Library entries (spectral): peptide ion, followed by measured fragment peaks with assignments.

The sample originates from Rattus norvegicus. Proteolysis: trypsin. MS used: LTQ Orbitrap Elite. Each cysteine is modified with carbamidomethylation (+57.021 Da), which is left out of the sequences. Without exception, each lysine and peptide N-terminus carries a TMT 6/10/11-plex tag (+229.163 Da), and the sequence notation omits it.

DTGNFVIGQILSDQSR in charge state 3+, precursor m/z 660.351
101.071 | 11.13 (immonium Q)
102.078 | 11.94
120.081 | 69.11 (immonium F)
136.076 | 89.72
175.119 | 19.96 (y1)
186.087 | 18.53 (internal GQ)
196.144 | 9.40
230.170 | 45.76 (cleaved tag)
299.173 | 18.75 (internal IGQ)
304.130 | 14.78
322.187 | 92.17
376.276 | 23.11
382.693 | 10.76
390.210 | 33.66 (y3)
429.091 | 15.32
471.316 | 10.94
546.388 | 10.02
549.290 | 18.35
589.319 | 11.82
592.268 | 38.04 (y5)
617.309 | 74.93 (b4)
642.335 | 9.28
671.436 | 11.51
679.028 | 9.18
705.353 | 58.46 (y6)
706.365 | 13.58
713.375 | 11.47
730.413 | 9.14
736.381 | 33.61 (a5)
764.377 | 100.00 (b5)
765.392 | 21.66
818.439 | 25.44 (y7)
863.446 | 56.01 (b6)
910.442 | 8.99
946.502 | 8.99 (y8)
976.550 | 14.38
996.596 | 23.15
1003.517 | 47.80 (y9)
1116.622 | 18.79
1331.874 | 9.25
Estimated confidence: very high, 99%

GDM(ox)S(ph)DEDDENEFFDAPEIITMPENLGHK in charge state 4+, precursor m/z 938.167
102.055 | 16.06 (immonium E)
120.081 | 66.26 (immonium F)
199.108 | 15.62 (internal PE-CO)
226.082 | 12.71 (internal EN-H2O)
227.103 | 65.77 (internal PE)
230.170 | 15.55 (cleaved tag)
244.093 | 20.86 (internal EN)
245.077 | 11.36 (internal DE)
263.103 | 9.27 (internal FD)
267.149 | 10.92
340.187 | 44.95 (internal PEI)
376.276 | 23.95 (y1)
402.219 | 13.72 (b2)
410.171 | 12.90 (internal FFD)
453.271 | 9.99 (internal PEII)
512.293 | 32.25 (y7++)
513.334 | 19.80 (y2)
536.308 | 10.69
546.704 | 9.99
570.356 | 29.15 (y3)
577.814 | 8.98 (y8++)
628.337 | 9.57 (y9++)
684.879 | 9.53 (y10++)
732.767 | 10.91
781.756 | 17.37
797.485 | 11.93 (y5)
831.280 | 9.99 (b5)
854.470 | 8.88 (y13++)
862.345 | 9.81 (b6-H3PO4)
960.320 | 10.94 (b6)
977.374 | 9.88 (b7-H3PO4)
1023.579 | 100.00 (y7)
1075.350 | 10.35 (b7)
1092.398 | 9.13 (b8-H3PO4)
1154.620 | 16.75 (y8)
1190.375 | 12.51 (b8)
1221.445 | 8.92 (b9-H3PO4)
1255.667 | 30.93 (y9)
1319.416 | 9.39 (b9)
1368.751 | 12.17 (y10)
Estimated confidence: very high, 99%

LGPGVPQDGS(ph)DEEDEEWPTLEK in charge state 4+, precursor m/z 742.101
102.055 | 14.37 (immonium E)
115.087 | 5.53
120.081 | 10.02
132.081 | 4.68
136.076 | 5.31
159.092 | 100.00 (immonium W)
171.113 | 14.59 (internal PT-CO)
175.119 | 4.95
181.098 | 7.85 (internal PT-H2O)
199.108 | 12.19 (internal PT)
226.119 | 9.69 (internal PQ)
230.171 | 24.13 (cleaved tag)
241.082 | 6.33
245.077 | 9.54 (internal DE)
329.239 | 6.82
341.146 | 11.48 (internal PQD)
343.255 | 15.08 (b1)
374.120 | 4.74 (internal DEE)
376.276 | 36.23 (y1)
400.276 | 11.43 (b2)
408.756 | 21.81 (y5++)
505.320 | 42.72 (y2)
526.357 | 4.61 (a4)
554.351 | 44.19 (b4)
582.217 | 8.71
618.404 | 30.18 (y3)
625.425 | 66.99 (a5)
653.420 | 98.39 (b5)
711.261 | 4.55
719.452 | 29.54 (y4)
729.436 | 10.89
753.436 | 5.20
798.493 | 10.54 (y5-H2O)
816.505 | 64.79 (y5)
878.533 | 7.42 (b7)
955.330 | 9.97
993.555 | 5.89 (b8)
1002.585 | 4.61 (y6)
1084.374 | 6.14
1213.416 | 6.78
Estimated confidence: very high, 99%